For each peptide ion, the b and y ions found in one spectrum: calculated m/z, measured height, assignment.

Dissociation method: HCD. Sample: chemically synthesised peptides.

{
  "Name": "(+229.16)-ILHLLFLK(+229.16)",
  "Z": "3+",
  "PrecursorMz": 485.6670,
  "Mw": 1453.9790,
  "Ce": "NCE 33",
  "mz": [297.202,318.718,343.254,353.744,376.276,410.286,456.338,483.821,489.360,593.397,636.428,706.481,749.512,819.565,862.596],
  "intensity": [100,1,7,55,38,20,44,4,45,66,70,9,30,2,4],
  "ann": ["b3++","y3++","b1","b4++","y1","b5++","b2","b6++","y2","b3","y3","b4","y4","b5","y5"]
}

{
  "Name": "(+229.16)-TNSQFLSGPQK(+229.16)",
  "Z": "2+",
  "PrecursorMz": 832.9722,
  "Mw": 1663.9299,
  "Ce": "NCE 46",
  "mz": [331.218,376.276,445.261,503.300,532.293,601.387,658.409,660.351,745.441,807.420,858.525,920.504,1007.536],
  "intensity": [52,58,56,5,57,31,27,100,21,39,6,14,6],
  "ann": ["b1","y1","b2","y7++","b3","y3","y4","b4","y5","b5","y6","b6","b7"]
}

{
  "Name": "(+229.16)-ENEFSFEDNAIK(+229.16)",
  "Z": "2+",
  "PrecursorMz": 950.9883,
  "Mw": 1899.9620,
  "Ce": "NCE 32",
  "mz": [359.213,376.276,473.256,489.360,560.397,602.298,674.440,749.367,789.467,836.399,918.509,983.467,1065.578,1112.510,1152.610,1227.537,1299.678,1341.580,1412.617,1428.721,1525.701,1542.764],
  "intensity": [34,100,20,29,21,54,73,35,26,26,24,16,17,21,31,62,26,24,38,8,30,18],
  "ann": ["b1","y1","b2","y2","y3","b3","y4","b4","y5","b5","y6","b6","y7","b7","y8","b8","y9","b9","b10","y10","b11","y11"]
}

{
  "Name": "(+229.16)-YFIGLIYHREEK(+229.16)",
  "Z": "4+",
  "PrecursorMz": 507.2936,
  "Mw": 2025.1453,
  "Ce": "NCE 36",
  "mz": [309.845,364.200,376.276,393.234,395.735,401.894,458.596,464.264,505.318,540.302,545.796,602.338,634.361,653.386,658.880,687.391,710.407,743.933,823.492,936.576],
  "intensity": [4,5,10,35,6,3,1,33,4,69,100,68,7,12,17,63,62,3,22,1],
  "ann": ["y5+++","y6+++","y1","b1","y4++","y7+++","y9+++","y5++","y2","b2","y6++","y7++","y3","b3","y8++","y9++","b4","y10++","b5","b6"]
}

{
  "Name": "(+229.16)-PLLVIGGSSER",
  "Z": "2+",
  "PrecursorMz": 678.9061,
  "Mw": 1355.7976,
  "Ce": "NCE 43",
  "mz": [175.119,304.162,327.223,391.194,440.307,478.226,535.247,553.391,592.269,652.460,705.353,765.544,804.421,822.565,879.586,917.505,966.619,1030.589],
  "intensity": [84,10,8,7,97,5,8,100,17,60,18,8,18,5,4,12,1,6],
  "ann": ["y1","y2","b1","y3","b2","y4","y5","b3","y6","b4","y7","b5","y8","b6","b7","y9","b8","y10"]
}

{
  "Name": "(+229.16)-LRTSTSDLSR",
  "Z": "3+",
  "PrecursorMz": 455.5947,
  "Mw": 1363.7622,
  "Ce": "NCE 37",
  "mz": [175.119,250.181,262.151,300.705,343.254,375.235,394.745,438.261,490.262,495.775,552.317,577.294,595.833,678.342,765.374,866.421,990.542],
  "intensity": [47,9,9,2,7,46,2,5,14,100,11,25,11,13,9,9,5],
  "ann": ["y1","b2++","y2","b3++","b1","y3","b5++","b6++","y4","b7++","b8++","y5","b9++","y6","y7","y8","b7"]
}

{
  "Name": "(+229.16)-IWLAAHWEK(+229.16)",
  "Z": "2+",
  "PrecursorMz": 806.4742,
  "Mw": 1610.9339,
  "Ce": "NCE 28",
  "mz": [343.254,376.276,505.318,529.334,635.351,642.418,691.398,713.455,784.492,828.457,899.494,921.551,970.531,1083.615,1107.630,1269.694],
  "intensity": [80,100,32,46,29,49,55,51,75,67,47,37,53,20,12,51],
  "ann": ["b1","y1","y2","b2","y8++","b3","y3","b4","b5","y4","y5","b6","y6","y7","b7","y8"]
}

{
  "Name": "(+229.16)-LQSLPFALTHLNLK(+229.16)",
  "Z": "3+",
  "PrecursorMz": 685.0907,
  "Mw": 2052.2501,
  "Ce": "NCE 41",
  "mz": [343.254,376.276,427.276,471.313,477.800,489.360,558.345,603.403,669.393,671.429,691.922,716.487,768.482,853.546,915.550,954.593,986.587,1067.677,1099.671,1138.715,1200.719,1382.836],
  "intensity": [14,42,9,20,2,27,54,66,2,100,1,46,4,12,21,7,25,2,8,1,7,2],
  "ann": ["b1","y1","y5++","b2","y6++","y2","b3","y3","b10++","b4","y10++","y4","b5","y5","b6","y6","b7","y7","b8","y8","b9","y10"]
}

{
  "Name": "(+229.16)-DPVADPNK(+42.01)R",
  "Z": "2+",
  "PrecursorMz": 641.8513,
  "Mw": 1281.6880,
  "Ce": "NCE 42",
  "mz": [175.119,345.197,442.250,459.267,541.318,556.320,612.355,727.382,742.384,841.453,938.505],
  "intensity": [11,43,7,1,7,100,6,30,1,1,17],
  "ann": ["y1","b1","b2","y3","b3","y4","b4","b5","y6","y7","y8"]
}

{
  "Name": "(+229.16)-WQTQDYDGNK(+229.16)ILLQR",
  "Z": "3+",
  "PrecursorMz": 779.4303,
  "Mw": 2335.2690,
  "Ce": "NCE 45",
  "mz": [175.119,303.178,416.250,500.347,529.346,544.308,585.880,642.430,645.356,724.925,773.414,847.931,888.441,904.473,1051.505,1166.532,1170.752,1223.553,1285.779,1337.596,1448.842],
  "intensity": [100,19,80,2,49,58,26,32,27,5,12,8,45,3,5,14,20,5,3,8,4],
  "ann": ["y1","y2","b1","y6++","y4","b2","y8++","y5","b3","y10++","b4","b10++","b5","b11++","b6","b7","y8","b8","y9","b9","y10"]
}

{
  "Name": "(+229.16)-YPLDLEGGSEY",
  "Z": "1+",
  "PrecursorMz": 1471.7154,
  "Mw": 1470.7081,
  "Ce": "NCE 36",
  "mz": [393.234,490.286,603.370,718.397,831.481,960.524,1017.545,1074.567,1079.489,1161.599],
  "intensity": [86,14,13,100,10,10,4,4,2,2],
  "ann": ["b1","b2","b3","b4","b5","b6","b7","b8","y10","b9"]
}

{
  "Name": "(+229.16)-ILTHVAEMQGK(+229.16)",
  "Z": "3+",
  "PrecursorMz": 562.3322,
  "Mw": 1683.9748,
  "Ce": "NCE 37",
  "mz": [281.182,343.254,346.702,347.726,376.276,397.260,432.779,433.297,456.338,497.300,557.386,561.356,562.820,626.850,692.396,694.445,793.513,821.439,864.550,892.476,991.544,993.593],
  "intensity": [1,8,1,100,18,32,32,61,13,35,71,40,15,2,32,39,5,24,3,36,4,3],
  "ann": ["y3++","b1","y4++","b4++","y1","b5++","b6++","y2","b2","b7++","b3","y3","b8++","b9++","y4","b4","b5","y5","b6","y6","y7","b7"]
}

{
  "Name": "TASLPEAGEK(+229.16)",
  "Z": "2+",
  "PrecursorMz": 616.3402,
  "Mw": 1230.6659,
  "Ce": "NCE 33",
  "mz": [173.092,260.124,373.208,376.276,430.240,486.782,505.318,562.340,633.377,762.419,859.472,972.556],
  "intensity": [12,26,2,11,75,8,6,22,25,10,100,1],
  "ann": ["b2","b3","b4","y1","y6++","y7++","y2","y3","y4","y5","y6","y7"]
}